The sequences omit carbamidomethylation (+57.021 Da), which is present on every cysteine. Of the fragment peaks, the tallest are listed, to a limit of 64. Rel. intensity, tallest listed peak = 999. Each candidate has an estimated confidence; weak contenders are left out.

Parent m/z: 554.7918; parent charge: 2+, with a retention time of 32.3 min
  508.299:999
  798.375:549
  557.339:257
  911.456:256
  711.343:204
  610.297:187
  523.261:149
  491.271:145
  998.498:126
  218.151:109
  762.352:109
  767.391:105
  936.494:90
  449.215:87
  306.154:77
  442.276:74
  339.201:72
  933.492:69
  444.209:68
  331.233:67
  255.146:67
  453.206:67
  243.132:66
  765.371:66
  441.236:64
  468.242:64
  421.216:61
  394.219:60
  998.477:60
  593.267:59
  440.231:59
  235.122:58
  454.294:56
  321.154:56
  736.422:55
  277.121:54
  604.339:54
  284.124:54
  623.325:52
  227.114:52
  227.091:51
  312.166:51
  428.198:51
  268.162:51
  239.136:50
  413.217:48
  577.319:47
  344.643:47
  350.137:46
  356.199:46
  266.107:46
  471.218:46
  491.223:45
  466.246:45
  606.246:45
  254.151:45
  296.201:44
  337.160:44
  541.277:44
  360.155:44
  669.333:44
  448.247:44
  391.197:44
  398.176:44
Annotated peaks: 508.30 is y_4, 491.27 is y_4-NH3, 936.49 is y_8, 449.22 is internal DPHV, 468.24 is b_5-H2O, 394.22 is y_3-NH3, 284.12 is b_3-H2O, 623.33 is y_5, 312.17 is y_5++
Peptide: ATEALDPHVR, probability 0.75 / anything else, probability 0.25
Precursor neutral mass: 1107.569 Da

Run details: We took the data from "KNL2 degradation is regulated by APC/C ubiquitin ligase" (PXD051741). The material is from Arabidopsis thaliana. The sample: extract: IgG bead affinity purification, in-gel tryptic digest. Digestion was done with trypsin. Instrument for these spectra: maXis.